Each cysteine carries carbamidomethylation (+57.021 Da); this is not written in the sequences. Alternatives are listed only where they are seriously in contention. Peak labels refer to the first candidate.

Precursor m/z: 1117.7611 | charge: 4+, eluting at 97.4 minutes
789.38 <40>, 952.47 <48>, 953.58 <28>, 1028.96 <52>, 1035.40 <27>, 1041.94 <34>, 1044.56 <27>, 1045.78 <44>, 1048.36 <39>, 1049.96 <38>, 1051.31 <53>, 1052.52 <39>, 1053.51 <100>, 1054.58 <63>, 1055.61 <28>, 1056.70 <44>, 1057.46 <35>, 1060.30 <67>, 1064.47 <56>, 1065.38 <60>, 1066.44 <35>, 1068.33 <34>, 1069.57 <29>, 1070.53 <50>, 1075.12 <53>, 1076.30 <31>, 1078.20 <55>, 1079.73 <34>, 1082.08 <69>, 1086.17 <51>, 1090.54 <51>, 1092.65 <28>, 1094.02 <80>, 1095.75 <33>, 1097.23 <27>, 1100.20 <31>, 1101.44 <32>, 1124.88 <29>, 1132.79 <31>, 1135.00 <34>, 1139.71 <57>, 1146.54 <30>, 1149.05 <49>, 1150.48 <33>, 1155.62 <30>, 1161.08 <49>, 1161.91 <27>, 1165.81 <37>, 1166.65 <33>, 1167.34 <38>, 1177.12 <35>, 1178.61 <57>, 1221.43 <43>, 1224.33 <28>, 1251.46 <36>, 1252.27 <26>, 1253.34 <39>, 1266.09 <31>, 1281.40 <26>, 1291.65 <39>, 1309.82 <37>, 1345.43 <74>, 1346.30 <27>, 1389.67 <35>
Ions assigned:
789.38	y(6)
952.47	y(7)
1053.51	y(8)
1166.65	y(9)
1097.23	y(28)+++
1065.38	b(9)
1291.65	b(11)
1251.46	b(22)++
953.58	y(7) M+1
1054.58	y(8) M+1
1066.44	b(9) M+1
Putative peptide: GLFDEEMNEILTDPSDDTKGFFDPNTEENLTYLQLMER as its M+1 isotope (prob. 80%); alternatively none of these (prob. 20%)
Neutral mass: 4467.015 Da (M+1 peak)

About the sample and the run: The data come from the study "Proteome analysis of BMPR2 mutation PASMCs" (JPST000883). The biological material was derived from Mus musculus. Sample conditions: material: pulmonary artery smooth muscle cells; genotype: BMPR2 mutant, PERK conditional knockout; treatment: hypoxia. Proteins were cut into peptides with trypsin. Instrument: Orbitrap Fusion ETD. The fragment scans are low resolution (about ±0.5 m/z).